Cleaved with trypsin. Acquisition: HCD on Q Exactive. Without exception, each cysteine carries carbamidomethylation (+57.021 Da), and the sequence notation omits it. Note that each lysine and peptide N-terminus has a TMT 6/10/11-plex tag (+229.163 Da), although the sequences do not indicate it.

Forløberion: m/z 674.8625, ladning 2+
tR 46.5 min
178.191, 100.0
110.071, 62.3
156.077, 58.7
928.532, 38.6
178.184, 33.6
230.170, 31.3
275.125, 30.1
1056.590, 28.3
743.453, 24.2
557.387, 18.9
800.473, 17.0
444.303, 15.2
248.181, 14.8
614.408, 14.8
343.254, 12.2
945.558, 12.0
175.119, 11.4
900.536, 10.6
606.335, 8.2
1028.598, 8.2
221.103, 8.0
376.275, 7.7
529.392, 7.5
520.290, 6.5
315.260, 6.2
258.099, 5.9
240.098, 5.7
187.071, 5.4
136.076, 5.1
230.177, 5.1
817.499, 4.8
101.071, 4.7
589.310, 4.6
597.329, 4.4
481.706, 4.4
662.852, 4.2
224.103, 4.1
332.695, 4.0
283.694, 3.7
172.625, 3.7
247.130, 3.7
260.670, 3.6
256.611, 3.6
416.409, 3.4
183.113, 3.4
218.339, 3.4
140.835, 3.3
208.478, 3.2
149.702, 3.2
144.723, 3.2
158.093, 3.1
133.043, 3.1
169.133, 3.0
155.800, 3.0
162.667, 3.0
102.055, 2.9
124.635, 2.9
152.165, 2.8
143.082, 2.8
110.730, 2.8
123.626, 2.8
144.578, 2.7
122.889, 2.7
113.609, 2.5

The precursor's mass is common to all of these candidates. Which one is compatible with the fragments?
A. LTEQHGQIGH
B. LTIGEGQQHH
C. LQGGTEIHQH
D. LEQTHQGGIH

Candidate B.

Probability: 99%
Annotation: y1 = 156.08, b1 = 343.25, b2 = 444.30, b3 = 557.39, b4 = 614.41, b5 = 743.45, b6 = 800.47, b7 = 928.53, b8 = 1056.59, b9++ = 597.33, y2-H2O = 275.13, a1 = 315.26, a3 = 529.39, a7 = 900.54, a8 = 1028.60, internal GE = 187.07, Imm-Q = 101.07, Imm-E = 102.06, Imm-H = 110.07, cleaved tag = 230.17